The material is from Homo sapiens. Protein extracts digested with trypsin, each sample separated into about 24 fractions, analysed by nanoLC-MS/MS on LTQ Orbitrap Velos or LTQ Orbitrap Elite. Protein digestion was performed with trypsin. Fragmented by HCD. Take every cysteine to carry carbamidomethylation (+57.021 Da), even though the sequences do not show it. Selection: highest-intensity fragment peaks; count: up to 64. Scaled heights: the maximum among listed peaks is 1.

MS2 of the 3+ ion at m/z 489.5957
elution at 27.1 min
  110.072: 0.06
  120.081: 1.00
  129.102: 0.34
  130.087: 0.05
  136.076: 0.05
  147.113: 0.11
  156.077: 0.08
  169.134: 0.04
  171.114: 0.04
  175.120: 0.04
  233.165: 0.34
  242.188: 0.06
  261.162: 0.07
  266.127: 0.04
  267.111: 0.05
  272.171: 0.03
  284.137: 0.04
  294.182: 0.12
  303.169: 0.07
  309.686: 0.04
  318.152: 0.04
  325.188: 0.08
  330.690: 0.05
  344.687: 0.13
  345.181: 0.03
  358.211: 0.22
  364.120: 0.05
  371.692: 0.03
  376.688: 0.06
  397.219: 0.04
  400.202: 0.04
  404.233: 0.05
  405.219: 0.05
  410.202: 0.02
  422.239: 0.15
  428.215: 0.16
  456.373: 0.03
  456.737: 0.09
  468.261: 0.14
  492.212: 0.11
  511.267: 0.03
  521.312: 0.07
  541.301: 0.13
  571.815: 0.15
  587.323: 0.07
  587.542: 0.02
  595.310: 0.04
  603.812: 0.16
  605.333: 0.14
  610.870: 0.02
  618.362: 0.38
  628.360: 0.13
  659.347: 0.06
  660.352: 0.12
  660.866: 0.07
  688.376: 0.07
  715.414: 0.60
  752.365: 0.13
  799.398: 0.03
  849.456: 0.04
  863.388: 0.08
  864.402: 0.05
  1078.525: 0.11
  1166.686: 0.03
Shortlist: {"FLKSEM[+15.9949]PPVQFK": "very strong, 99%"}
Precursor error: +0.9 ppm
Explained intensity: 74%
Bond coverage: 10 of 11
From protein: Rap1 GTPase-GDP dissociation stimulator 1 (RAP1GDS1, P52306)
Measured neutral mass: 1465.765 Da
Fragment assignments: 120.081 (imm. F), 129.102 (y1-H2O), 130.087 (y1-NH3), 147.113 (y1), 233.165 (a2), 242.188 (internal LK), 261.162 (b2), 294.182 (y2), 303.169 (b5++), 309.686 (y5++), 325.188 (internal PVQ), 358.211 (y6++), 364.120 (internal SEM[+15.9949]), 376.688 (b6++), 404.233 (y3-H2O), 405.219 (y3-NH3), 422.239 (y3), 468.261 (parent-CH4SO+++), 492.212 (internal KSEM[+15.9949]), 521.312 (y4), 571.815 (y10-CH4SO++), 587.323 (b5-H2O), 603.812 (y10++), 605.333 (b5), 618.362 (y5), 628.360 (y11-CH4SO++), 660.352 (y11++), 715.414 (y6), 752.365 (b6), 1078.525 (y9)